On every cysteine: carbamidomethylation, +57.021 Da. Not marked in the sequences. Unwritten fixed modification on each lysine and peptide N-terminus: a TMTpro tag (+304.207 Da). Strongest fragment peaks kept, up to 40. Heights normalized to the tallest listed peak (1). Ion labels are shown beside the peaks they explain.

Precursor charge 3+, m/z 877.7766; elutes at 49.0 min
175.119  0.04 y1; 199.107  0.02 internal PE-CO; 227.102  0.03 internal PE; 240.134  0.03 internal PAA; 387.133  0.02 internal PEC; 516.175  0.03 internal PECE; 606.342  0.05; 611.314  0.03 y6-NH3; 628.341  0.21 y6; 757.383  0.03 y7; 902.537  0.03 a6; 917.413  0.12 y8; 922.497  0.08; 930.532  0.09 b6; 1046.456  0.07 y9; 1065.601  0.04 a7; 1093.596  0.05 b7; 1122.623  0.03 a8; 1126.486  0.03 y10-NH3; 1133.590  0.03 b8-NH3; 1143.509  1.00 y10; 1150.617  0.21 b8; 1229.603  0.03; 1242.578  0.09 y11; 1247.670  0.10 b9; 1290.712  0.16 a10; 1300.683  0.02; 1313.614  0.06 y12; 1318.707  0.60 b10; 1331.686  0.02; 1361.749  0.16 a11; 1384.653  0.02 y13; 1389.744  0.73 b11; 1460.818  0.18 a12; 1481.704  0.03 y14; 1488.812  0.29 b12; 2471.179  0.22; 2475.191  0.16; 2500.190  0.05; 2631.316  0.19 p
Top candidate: RPVSGEYGPAAVPECEPGLGER (0.99)
Molecular formula: C107[13C]7H180N30[15N]2O37S
Mass error: -0.1 ppm
Bonds covered: 12 of 21
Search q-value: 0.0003
Protein: Family with sequence similarity 169, member A (Fam169a, A0A8I6G2A6)
Species: Rattus norvegicus
Measured neutral mass: 2630.308 Da
Residues whose order the peaks leave open: R1-E6, P17-E21

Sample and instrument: The sample was obtained from Rattus norvegicus. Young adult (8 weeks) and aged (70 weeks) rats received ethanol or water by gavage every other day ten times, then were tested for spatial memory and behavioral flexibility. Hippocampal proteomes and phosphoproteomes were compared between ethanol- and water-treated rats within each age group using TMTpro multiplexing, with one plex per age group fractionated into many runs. Sample details: material: hippocampus; time: aged (70 weeks old at start); tmt mix: ethanol gavage and water gavage rats; fraction: 13. The protease here was trypsin. The mass spectrometer used for acquisition was Q Exactive HF.